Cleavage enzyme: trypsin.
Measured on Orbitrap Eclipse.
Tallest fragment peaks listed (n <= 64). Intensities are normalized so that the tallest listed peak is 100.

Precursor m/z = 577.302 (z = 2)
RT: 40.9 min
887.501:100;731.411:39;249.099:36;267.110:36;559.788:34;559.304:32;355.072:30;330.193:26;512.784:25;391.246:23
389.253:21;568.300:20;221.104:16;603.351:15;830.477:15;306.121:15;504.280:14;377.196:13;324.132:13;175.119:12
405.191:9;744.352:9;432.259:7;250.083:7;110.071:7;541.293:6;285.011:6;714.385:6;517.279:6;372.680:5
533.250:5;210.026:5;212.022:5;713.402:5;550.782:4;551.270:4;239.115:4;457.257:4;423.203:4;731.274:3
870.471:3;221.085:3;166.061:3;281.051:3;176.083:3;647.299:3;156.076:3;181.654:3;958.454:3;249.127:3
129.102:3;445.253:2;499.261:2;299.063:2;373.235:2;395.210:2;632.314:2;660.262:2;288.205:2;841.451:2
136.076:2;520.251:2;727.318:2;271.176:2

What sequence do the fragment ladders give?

With m/z 577.302 and charge 2+, the precursor has a neutral mass of 1152.589 Da.

y series, C-terminal residue first, counted from water plus a proton (19.018):
y1 175.119: +156.101 = R
y2 288.205: +113.086 = L/I
y3 389.253: +101.048 = T
y4 504.280: +115.027 = D
y5 603.351: +99.071 = V
y6 731.411: +128.060 = Q
y7 830.477: +99.066 = V
y8 887.501: +57.024 = G
From the end of the y ladder to the whole peptide (MH+): 266.10 = tentatively E + H, order unknown

b ions: N-terminus first, starting mass one proton (1.007):
b2 267.110: +266.103 = tentatively E + H, order unknown
b3 324.132: +57.022 = G
b4 423.203: +99.071 = V

Reading, N- to C-terminus: (266.103 Da)GVQVDTLR (unresolved stretches are given as masses). Mass does not tell L from I, so L stands for either.

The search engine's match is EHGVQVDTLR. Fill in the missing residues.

266.103: EH, 266.102 by calculation
Whole peptide: calculated 1152.589 Da, measured 1152.589.

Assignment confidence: high
Peaks accounted for: 110.07 immonium H, 175.12 y1, 239.12 a2, 249.10 b2-H2O, 267.11 b2, 271.18 y2-NH3, 288.21 y2, 306.12 b3-H2O, 324.13 b3, 389.25 y3, 405.19 b4-H2O, 423.20 b4, 504.28 y4, 512.78 y9(2+), 533.25 b5-H2O, 568.30 precursor-H2O(2+), 603.35 y5, 632.31 b6-H2O, 713.40 y6-H2O, 714.39 y6-NH3, 731.41 y6, 830.48 y7, 870.47 y8-NH3, 887.50 y8